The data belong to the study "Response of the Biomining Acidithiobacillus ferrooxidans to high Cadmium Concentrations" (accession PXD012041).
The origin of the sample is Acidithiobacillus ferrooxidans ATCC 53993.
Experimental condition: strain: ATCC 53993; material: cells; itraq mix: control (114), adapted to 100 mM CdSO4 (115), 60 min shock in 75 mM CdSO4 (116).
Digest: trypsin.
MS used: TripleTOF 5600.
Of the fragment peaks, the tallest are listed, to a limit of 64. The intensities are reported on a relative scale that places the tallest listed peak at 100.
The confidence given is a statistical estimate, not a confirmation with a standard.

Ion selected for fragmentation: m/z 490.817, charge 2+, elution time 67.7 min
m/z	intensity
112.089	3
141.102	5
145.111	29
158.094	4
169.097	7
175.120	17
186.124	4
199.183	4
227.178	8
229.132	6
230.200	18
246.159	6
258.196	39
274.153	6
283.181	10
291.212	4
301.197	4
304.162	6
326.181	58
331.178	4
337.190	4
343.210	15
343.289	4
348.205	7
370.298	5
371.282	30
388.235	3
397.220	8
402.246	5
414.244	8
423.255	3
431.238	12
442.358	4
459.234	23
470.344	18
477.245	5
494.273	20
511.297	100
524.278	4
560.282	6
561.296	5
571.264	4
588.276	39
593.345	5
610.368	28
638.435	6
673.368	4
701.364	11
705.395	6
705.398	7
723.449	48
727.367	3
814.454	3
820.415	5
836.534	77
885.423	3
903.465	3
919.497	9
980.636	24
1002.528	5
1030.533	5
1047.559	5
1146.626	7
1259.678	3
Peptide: [+144.1021]-LIVPAPAR [0.99]
Mods: an iTRAQ 4-plex tag on the N-terminus
Chemical formula: C43[13C]3H81N12[15N]O10
Calculated mass: 979.6300 Da
Intensity explained: 61%
Bonds covered: 7 of 7
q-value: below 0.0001
Species: Acidithiobacillus ferrooxidans
Precursor neutral mass: 979.619 Da
Fragment annotation:
112.089	3	n/a
141.102	5	int. PA-CO
145.111	29	whole tag
158.094	4	y1-NH3
169.097	7	int. PA
175.120	17	y1
186.124	4	n/a
199.183	4	n/a
227.178	8	n/a
229.132	6	y2-NH3
230.200	18	a1
246.159	6	y2
258.196	39	b1
274.153	6	n/a
283.181	10	n/a
291.212	4	n/a
301.197	4	n/a
304.162	6	n/a
326.181	58	y3-NH3
331.178	4	n/a
337.190	4	int. PAPA
343.210	15	y3
343.289	4	a2
348.205	7	n/a
370.298	5	n/a
371.282	30	b2
388.235	3	n/a
397.220	8	y4-NH3
402.246	5	n/a
414.244	8	y4
423.255	3	n/a
431.238	12	n/a
442.358	4	a3
459.234	23	n/a
470.344	18	b3
477.245	5	n/a
494.273	20	y5-NH3
511.297	100	y5
524.278	4	n/a
560.282	6	n/a
561.296	5	n/a
571.264	4	n/a
588.276	39	n/a
593.345	5	y6-NH3
610.368	28	y6
638.435	6	b5
673.368	4	n/a
701.364	11	n/a
705.395	6	n/a
705.398	7	n/a
723.449	48	y7
727.367	3	n/a
814.454	3	n/a
820.415	5	n/a
836.534	77	n/a
885.423	3	n/a
903.465	3	n/a
919.497	9	n/a
980.636	24	parent
1002.528	5	n/a
1030.533	5	n/a
1047.559	5	n/a
1146.626	7	n/a
1259.678	3	n/a